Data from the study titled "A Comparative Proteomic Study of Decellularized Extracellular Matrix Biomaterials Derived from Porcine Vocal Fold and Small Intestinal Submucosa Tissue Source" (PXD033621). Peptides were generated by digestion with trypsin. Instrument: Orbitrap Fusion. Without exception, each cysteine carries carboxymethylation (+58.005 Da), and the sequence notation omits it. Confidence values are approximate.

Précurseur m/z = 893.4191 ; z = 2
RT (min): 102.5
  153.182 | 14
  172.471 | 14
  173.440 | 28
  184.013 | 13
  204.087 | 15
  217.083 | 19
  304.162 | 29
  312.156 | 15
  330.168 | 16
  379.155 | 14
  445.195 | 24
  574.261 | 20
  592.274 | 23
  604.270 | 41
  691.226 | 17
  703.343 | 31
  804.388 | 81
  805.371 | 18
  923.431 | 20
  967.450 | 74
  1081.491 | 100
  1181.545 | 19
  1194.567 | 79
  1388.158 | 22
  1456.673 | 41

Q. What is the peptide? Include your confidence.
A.
* DTIDFLNYTVNADER	very strong

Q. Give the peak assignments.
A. 304.162 is y2; 604.270 is y5; 703.343 is y6; 804.388 is y7; 967.450 is y8; 1081.491 is y9; 1194.567 is y10; 1456.673 is y12; 217.083 is b2; 330.168 is b3; 445.195 is b4; 312.156 is b3-H2O; 574.261 is b5-H2O

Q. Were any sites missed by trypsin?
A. No missed sites.

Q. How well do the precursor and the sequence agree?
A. Since the calculated m/z is 893.4181, the error works out to +1.1 ppm.